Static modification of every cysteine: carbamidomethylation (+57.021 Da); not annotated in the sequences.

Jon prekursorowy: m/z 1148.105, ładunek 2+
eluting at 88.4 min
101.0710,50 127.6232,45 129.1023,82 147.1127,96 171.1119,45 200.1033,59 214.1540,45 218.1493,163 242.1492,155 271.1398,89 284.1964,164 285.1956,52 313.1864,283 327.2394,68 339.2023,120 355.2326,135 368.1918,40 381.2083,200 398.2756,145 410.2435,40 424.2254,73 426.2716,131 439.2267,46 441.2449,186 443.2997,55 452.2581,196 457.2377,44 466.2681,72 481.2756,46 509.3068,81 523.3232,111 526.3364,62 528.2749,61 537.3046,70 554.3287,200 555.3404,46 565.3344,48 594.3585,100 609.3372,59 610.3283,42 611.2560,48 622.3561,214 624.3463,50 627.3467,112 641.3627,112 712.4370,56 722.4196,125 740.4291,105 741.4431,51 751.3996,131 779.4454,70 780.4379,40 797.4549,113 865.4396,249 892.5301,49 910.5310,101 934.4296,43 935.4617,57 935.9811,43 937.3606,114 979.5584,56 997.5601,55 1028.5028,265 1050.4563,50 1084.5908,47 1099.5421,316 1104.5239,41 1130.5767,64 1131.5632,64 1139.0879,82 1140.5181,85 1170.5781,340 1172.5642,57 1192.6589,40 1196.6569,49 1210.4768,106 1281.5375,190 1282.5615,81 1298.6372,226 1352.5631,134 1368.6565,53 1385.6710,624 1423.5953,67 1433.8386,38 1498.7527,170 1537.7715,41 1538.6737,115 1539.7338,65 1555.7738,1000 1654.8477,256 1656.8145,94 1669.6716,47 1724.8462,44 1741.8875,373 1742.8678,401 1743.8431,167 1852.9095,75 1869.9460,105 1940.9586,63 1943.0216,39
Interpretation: LGIAAQSVGLSQAAYNEGLAYAK
Conf.: confident
Other contenders: none found
PTMs: none | Chemical formula: C102H163N27O33 | Matched intensity: 67% | Cleavages seen: 20 of 22 | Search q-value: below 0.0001 | Residues whose order the peaks leave open: L1-G2, L19-A20
Peak annotations:
101.0710 imm(Q)
129.1023 y1-H2O
147.1127 y1
171.1119 b2
200.1033 int(AQ)
218.1493 y2
242.1492 int(GIA)
271.1398 int(AAQ)
284.1964 b3
313.1864 int(GIAA)
327.2394 a4
355.2326 b4
381.2083 y3
398.2756 a5
426.2716 b5
526.3364 a6
537.3046 b6-NH3
554.3287 b6
565.3344 y5
622.3561 y6
641.3627 b7
712.4370 a8
722.4196 b8-H2O
740.4291 b8
751.3996 y7
779.4454 b9-H2O
797.4549 b9
865.4396 y8
892.5301 b10-H2O
910.5310 b10
935.4617 y18++
979.5584 b11-H2O
997.5601 b11
1028.5028 y9
1099.5421 y10
1139.0879 p-H2O++
1170.5781 y11
1196.6569 b13
1298.6372 y12
1368.6565 y13-NH3
1385.6710 y13
1498.7527 y14
1537.7715 y15-H2O
1555.7738 y15
1654.8477 y16
1656.8145 b17-NH3
1724.8462 y17-NH3
1741.8875 y17
1852.9095 y18-NH3
1869.9460 y18
1940.9586 y19

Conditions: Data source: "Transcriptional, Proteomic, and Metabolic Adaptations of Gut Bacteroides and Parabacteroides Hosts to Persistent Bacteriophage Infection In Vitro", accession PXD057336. Digestion enzyme: trypsin. Instrument: Orbitrap Exploris 480; fragmentation: HCD.